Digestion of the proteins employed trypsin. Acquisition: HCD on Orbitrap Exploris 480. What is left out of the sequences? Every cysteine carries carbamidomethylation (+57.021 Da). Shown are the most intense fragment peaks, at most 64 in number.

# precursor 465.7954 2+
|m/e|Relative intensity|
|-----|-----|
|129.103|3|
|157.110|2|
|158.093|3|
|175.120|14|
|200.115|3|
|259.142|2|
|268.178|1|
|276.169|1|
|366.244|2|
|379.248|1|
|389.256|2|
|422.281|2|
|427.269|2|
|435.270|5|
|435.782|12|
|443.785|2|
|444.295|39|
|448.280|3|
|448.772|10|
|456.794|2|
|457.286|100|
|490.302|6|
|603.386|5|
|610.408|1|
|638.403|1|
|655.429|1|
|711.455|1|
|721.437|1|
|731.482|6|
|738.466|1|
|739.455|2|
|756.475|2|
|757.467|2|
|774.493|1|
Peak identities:
175.120  y1 +R
276.169  y2 +T
389.256  y3 +L
490.302  y4 +T
603.386  y5 +L
731.482  y6 +K
366.244  y6^2+
200.115  b1 +(+43.01)-R
655.429  b5
756.475  b6 +T
157.110  y1-H2O
158.093  y1-NH3
259.142  y2-NH3
638.403  b5-NH3
738.466  b6-H2O
739.455  b6-NH3
456.794  parent-H2O^2+
457.286  parent-NH3^2+
Top candidate: (+43.01)-RKLTLTR, fairly confident
PTMs: carbamylation on the N-terminus; Elemental formula: C39H75N15O11; Mass error: -0.9 ppm; Intensity explained: 64%; Cleavages seen: 6 of 6; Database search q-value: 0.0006; Measured neutral mass: 929.576 Da